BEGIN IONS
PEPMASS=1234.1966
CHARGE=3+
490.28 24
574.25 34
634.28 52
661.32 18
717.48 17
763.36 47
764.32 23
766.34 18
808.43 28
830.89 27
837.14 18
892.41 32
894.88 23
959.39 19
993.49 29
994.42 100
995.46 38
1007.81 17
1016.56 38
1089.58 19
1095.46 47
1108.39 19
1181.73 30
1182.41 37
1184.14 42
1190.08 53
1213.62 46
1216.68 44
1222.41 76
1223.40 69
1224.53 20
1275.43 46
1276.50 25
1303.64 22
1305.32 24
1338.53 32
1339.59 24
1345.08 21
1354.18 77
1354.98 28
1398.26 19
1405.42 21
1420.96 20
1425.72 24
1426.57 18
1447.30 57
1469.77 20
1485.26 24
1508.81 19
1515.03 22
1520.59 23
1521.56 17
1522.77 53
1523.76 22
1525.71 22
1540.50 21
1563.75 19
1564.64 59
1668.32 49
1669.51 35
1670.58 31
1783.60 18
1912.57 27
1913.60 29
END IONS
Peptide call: [+229.1629]-STGVSFWTQDSDENEQEQQS[+79.9663]DTEEGSNK[+229.1629] (near certain)
PTMs: a TMT 6/10/11-plex tag on the N-terminus, phosphorylation on S20 and a TMT 6/10/11-plex tag on K28; Molecular formula: C143[13C]8H229N38[15N]2O66P; Theoretical neutral mass: 3699.5739 Da; Explained intensity: 62%; Protein: Protein phosphatase 1 regulatory subunit 12A (PPP1R12A, O14974); Taxon: Homo sapiens; Residues the ladder does not order: S1-V4, Q9-D10, G25-S26, N27-K28
Fragment annotation:
y2	490.28
b4	574.25
y4	634.28
b5	661.32
y11-H3PO4 2+	717.48
y5	763.36
y5 isotope	764.32
y11 2+	766.34
b6	808.43
y12 2+	830.89
y6	892.41
y13 2+	894.88
y14 2+	959.39
y7	993.49
b7	994.42
b7 isotope	995.46
y15-NH3 2+ or y15-H2O 2+	1007.81
y15 2+	1016.56
y17-H3PO4 2+	1089.58
b8	1095.46
y8	1108.39
y18 2+	1182.41
b19 2+	1213.62
y9	1275.43
y9 isotope	1276.50
y20 2+	1303.64
b10	1338.53
b10 isotope	1339.59
y21-H2O 2+	1345.08
y21 2+	1354.18
y22-H3PO4 2+	1398.26
b22 2+	1405.42
b23-H3PO4 2+	1420.96
b11	1425.72
b11 isotope	1426.57
y22 2+	1447.30
b23 2+	1469.77
b24-H3PO4 2+	1485.26
y24-H3PO4 2+	1515.03
y23 2+	1520.59
b12	1540.50
b14	1783.60

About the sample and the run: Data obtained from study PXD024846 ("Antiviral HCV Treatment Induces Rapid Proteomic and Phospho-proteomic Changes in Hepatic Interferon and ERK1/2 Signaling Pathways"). The sample is from Homo sapiens. Sample details: material: liver biopsy; clinical group: chronic hepatitis C virus infection; treatment: before and after direct-acting antiviral therapy mixed in TMT plex. MS/MS acquired on Orbitrap Fusion. Fragment m/z values are accurate only to about 0.5.